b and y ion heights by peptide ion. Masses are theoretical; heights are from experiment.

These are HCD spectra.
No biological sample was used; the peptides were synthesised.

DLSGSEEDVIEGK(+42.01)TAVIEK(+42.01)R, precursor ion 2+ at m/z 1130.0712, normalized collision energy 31
m/z:1214.674, intensity:100, ann:y10
m/z:1085.631, intensity:90, ann:y9
m/z:1327.758, intensity:85, ann:y11
m/z:587.351, intensity:50, ann:y4
m/z:858.504, intensity:44, ann:y7
m/z:474.267, intensity:38, ann:y3
m/z:345.224, intensity:32, ann:y2
m/z:757.457, intensity:25, ann:y6
m/z:686.420, intensity:22, ann:y5
m/z:1541.853, intensity:20, ann:y13
m/z:932.384, intensity:18, ann:b9
m/z:1426.826, intensity:18, ann:y12
m/z:175.119, intensity:17, ann:y1
m/z:833.316, intensity:14, ann:b8
m/z:1028.610, intensity:14, ann:y8
m/z:1670.896, intensity:11, ann:y14
m/z:718.289, intensity:10, ann:b7
m/z:229.118, intensity:8, ann:b2
m/z:460.204, intensity:4, ann:b5
m/z:589.246, intensity:4, ann:b6
m/z:1045.468, intensity:3, ann:b10
m/z:316.150, intensity:2, ann:b3
m/z:373.172, intensity:2, ann:b4

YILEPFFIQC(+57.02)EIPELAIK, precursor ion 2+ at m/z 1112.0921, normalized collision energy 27
m/z:670.413, intensity:100, ann:y6
m/z:277.155, intensity:93, ann:b2
m/z:390.239, intensity:44, ann:b3
m/z:852.955, intensity:30, ann:y14 2+
m/z:519.281, intensity:27, ann:b4
m/z:1704.903, intensity:26, ann:y14
m/z:1072.571, intensity:20, ann:y9
m/z:1200.629, intensity:18, ann:y10
m/z:331.234, intensity:17, ann:y3
m/z:1313.713, intensity:15, ann:y11
m/z:783.497, intensity:14, ann:y7
m/z:444.318, intensity:12, ann:y4
m/z:260.197, intensity:11, ann:y2
m/z:1460.782, intensity:9, ann:y12
m/z:147.113, intensity:8, ann:y1
m/z:910.471, intensity:8, ann:b7
m/z:912.540, intensity:8, ann:y8
m/z:1023.555, intensity:5, ann:b8
m/z:763.403, intensity:4, ann:b6
m/z:573.361, intensity:2, ann:y5
m/z:917.476, intensity:2, ann:y15 2+
m/z:1607.850, intensity:2, ann:y13
m/z:1833.946, intensity:2, ann:y15
m/z:600.818, intensity:1, ann:y10 2+
m/z:1553.771, intensity:1, ann:b12

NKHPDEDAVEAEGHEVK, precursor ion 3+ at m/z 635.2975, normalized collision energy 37
m/z:898.427, intensity:100, ann:y8
m/z:769.384, intensity:85, ann:y7
m/z:569.304, intensity:67, ann:y5
m/z:907.390, intensity:64, ann:b8
m/z:698.347, intensity:47, ann:y6
m/z:454.199, intensity:37, ann:b8 2+
m/z:418.680, intensity:29, ann:b7 2+
m/z:147.113, intensity:27, ann:y1
m/z:243.145, intensity:25, ann:b2
m/z:512.283, intensity:23, ann:y4
m/z:380.204, intensity:22, ann:b3
m/z:246.181, intensity:21, ann:y2
m/z:997.495, intensity:21, ann:y9
m/z:836.353, intensity:20, ann:b7
m/z:375.224, intensity:14, ann:y3
m/z:1006.459, intensity:13, ann:b9
m/z:721.326, intensity:12, ann:b6
m/z:503.733, intensity:11, ann:b9 2+
m/z:879.390, intensity:11, ann:b16 2+
m/z:762.844, intensity:10, ann:y14 2+
m/z:1068.532, intensity:10, ann:y10
m/z:385.196, intensity:7, ann:y7 2+
m/z:1183.559, intensity:7, ann:y11
m/z:285.156, intensity:6, ann:y5 2+
m/z:765.334, intensity:6, ann:b14 2+
m/z:296.646, intensity:5, ann:b5 2+
m/z:592.284, intensity:5, ann:b5
m/z:361.167, intensity:4, ann:b6 2+
m/z:1206.539, intensity:4, ann:b11
m/z:1427.629, intensity:4, ann:y13
m/z:256.645, intensity:3, ann:y4 2+
m/z:831.374, intensity:3, ann:y15 2+

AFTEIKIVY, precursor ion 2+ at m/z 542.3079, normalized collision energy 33
m/z:182.081, intensity:100, ann:y1
m/z:219.113, intensity:50, ann:b2
m/z:803.466, intensity:42, ann:b7
m/z:865.503, intensity:28, ann:y7
m/z:635.413, intensity:27, ann:y5
m/z:522.329, intensity:24, ann:y4
m/z:562.287, intensity:21, ann:b5
m/z:281.150, intensity:18, ann:y2
m/z:449.203, intensity:17, ann:b4
m/z:902.535, intensity:14, ann:b8
m/z:764.455, intensity:13, ann:y6
m/z:320.160, intensity:11, ann:b3
m/z:690.382, intensity:9, ann:b6
m/z:433.255, intensity:3, ann:y7 2+

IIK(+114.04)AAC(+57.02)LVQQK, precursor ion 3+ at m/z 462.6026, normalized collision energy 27
m/z:502.298, intensity:100, ann:y4
m/z:580.316, intensity:71, ann:y9 2+
m/z:615.382, intensity:68, ann:y5
m/z:775.413, intensity:45, ann:y6
m/z:386.213, intensity:43, ann:b6 2+
m/z:636.858, intensity:41, ann:y10 2+
m/z:147.113, intensity:31, ann:y1
m/z:227.175, intensity:29, ann:b2
m/z:403.230, intensity:29, ann:y3
m/z:771.418, intensity:25, ann:b6
m/z:846.450, intensity:25, ann:y7
m/z:917.487, intensity:22, ann:y8
m/z:275.171, intensity:21, ann:y2
m/z:388.210, intensity:15, ann:y6 2+
m/z:884.502, intensity:14, ann:b7
m/z:611.388, intensity:11, ann:b5
m/z:308.195, intensity:7, ann:y5 2+
m/z:306.197, intensity:5, ann:b5 2+

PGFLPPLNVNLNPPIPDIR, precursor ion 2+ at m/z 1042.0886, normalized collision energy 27
m/z:834.975, intensity:100, ann:y15 2+
m/z:1668.943, intensity:26, ann:y15
m/z:807.472, intensity:19, ann:y7
m/z:302.150, intensity:16, ann:b3
m/z:415.234, intensity:11, ann:b4
m/z:288.203, intensity:9, ann:y2
m/z:1276.705, intensity:9, ann:b12
m/z:500.283, intensity:8, ann:y4
m/z:1571.890, intensity:7, ann:y14
m/z:512.287, intensity:6, ann:b5
m/z:1148.642, intensity:5, ann:y10
m/z:921.515, intensity:4, ann:y8
m/z:891.517, intensity:3, ann:y16 2+
m/z:935.535, intensity:3, ann:b9
m/z:1247.711, intensity:3, ann:y11
m/z:1361.754, intensity:3, ann:y12
m/z:1583.894, intensity:3, ann:b15
m/z:155.081, intensity:2, ann:b2
m/z:722.424, intensity:2, ann:b7
m/z:836.466, intensity:2, ann:b8
m/z:1034.599, intensity:2, ann:y9
m/z:1162.662, intensity:2, ann:b11
m/z:1795.974, intensity:2, ann:b17
m/z:710.420, intensity:1, ann:y6

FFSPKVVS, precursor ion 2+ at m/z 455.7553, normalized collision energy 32
m/z:616.366, intensity:100, ann:y6
m/z:529.334, intensity:96, ann:y5
m/z:295.144, intensity:86, ann:b2
m/z:106.050, intensity:49, ann:y1
m/z:432.282, intensity:44, ann:y4
m/z:706.392, intensity:35, ann:b6
m/z:205.118, intensity:22, ann:y2
m/z:763.435, intensity:15, ann:y7
m/z:382.176, intensity:14, ann:b3
m/z:607.324, intensity:10, ann:b5
m/z:805.461, intensity:8, ann:b7
m/z:265.171, intensity:6, ann:y5 2+